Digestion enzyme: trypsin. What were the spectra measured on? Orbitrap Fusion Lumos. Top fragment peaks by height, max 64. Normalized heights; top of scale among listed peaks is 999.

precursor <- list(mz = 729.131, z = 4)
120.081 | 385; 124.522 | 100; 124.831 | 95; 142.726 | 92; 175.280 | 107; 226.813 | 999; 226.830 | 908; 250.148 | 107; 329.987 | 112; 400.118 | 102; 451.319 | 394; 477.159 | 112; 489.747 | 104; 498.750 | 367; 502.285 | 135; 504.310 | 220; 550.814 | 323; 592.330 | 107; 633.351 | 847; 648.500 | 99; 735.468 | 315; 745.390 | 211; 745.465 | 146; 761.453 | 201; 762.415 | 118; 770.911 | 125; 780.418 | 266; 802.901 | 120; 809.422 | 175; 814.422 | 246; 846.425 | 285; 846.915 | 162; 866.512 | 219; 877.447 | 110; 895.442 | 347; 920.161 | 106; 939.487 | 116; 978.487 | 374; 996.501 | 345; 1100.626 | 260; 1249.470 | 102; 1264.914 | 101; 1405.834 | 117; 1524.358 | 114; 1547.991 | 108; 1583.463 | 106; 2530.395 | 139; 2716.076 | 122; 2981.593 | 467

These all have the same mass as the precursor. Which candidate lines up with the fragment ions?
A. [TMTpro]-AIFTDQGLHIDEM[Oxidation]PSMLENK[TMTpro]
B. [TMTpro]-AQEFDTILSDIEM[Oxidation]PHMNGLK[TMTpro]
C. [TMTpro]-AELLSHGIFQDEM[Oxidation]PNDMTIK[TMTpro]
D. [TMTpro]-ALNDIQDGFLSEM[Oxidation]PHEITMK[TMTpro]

Answer: B
Count of matched b and y ions: 1 for A, 14 for B, 1 for C and 1 for D.

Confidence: 99%
Matched peaks:
120.08,imm. F
451.32,y1
502.29,y6^2
504.31,b2
550.81,y7^2
633.35,b3
735.47,y4
745.39,y10^2
762.42,b4-H2O
770.91,y11-CH4SO^2
780.42,b4
802.90,y11^2
814.42,y12-CH4SO^2
846.43,y12^2
866.51,y5
877.45,b5-H2O
895.44,b5
978.49,b6-H2O
996.50,b6
1100.63,y7